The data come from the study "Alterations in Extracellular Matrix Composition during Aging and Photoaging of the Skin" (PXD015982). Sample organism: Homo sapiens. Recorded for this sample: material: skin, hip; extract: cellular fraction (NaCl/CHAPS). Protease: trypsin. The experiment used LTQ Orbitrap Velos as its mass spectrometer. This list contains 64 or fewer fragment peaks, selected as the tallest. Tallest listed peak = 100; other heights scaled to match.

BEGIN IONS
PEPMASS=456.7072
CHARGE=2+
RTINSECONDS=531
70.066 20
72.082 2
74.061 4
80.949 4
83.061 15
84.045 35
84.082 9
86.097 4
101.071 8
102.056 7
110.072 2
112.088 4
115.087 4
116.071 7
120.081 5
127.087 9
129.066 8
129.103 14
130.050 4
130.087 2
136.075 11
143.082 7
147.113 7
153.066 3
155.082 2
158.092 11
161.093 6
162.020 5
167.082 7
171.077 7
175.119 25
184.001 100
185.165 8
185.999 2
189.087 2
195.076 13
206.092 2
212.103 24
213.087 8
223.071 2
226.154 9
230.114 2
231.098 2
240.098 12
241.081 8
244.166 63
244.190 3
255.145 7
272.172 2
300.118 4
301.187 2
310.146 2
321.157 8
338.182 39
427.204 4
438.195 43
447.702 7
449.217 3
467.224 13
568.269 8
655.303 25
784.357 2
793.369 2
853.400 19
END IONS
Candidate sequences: {"QESTEYR": "99%"}
Formula: C37H57N11O16; Intensity explained: 32%; Bond coverage: 5 of 6; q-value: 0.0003; From protein: Vimentin (VIM, P08670); Location: 314-320; Organism: Homo sapiens; Order not shown by the fragments: Q1-E2
Ion assignments:
74.061,imm. T
84.045,imm. E-18
101.071,a1
102.056,imm. E
112.088,imm. R-17
136.075,imm. Y
158.092,y1-17
175.119,y1
230.114,a2
240.098,b2-18
241.081,b2-17
321.157,y2-17
338.182,y2
447.702,p-18^2
449.217,y3-18
467.224,y3
568.269,y4
655.303,y5